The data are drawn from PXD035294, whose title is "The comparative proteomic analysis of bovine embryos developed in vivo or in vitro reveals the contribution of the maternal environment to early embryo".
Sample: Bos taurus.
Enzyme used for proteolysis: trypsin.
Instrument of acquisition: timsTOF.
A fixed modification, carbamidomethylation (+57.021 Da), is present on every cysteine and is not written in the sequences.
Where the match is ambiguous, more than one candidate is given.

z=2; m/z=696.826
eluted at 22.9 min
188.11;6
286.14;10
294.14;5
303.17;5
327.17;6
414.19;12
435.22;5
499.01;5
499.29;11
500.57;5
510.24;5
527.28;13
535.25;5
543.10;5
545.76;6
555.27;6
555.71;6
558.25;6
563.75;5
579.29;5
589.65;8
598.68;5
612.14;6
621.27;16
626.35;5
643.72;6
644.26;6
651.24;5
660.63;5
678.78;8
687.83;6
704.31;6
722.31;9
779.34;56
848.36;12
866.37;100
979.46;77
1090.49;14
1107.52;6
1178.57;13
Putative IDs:
#1 DVAQLSGTSEEEK 99%
PTMs: none | Share of listed intensity explained: 74% | Backbone bonds with an ion: 7 of 12 | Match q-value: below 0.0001 | Measured neutral mass: 1391.637 Da | Order not shown by the fragments: D1-V2, S9-K13
Ion assignments: y5 (621.27), y6 (722.31), y7 (779.34), y8 (866.37), y9 (979.46), y10 (1107.52), y11 (1178.57), b3 (286.14), b4 (414.19), b5 (527.28), y6-H2O (704.31), y8-H2O (848.36), y10-NH3 (1090.49), y10-NH3 2+ (545.76), b5-NH3 (510.24), a5 (499.29), precursor-H2O 2+ (687.83)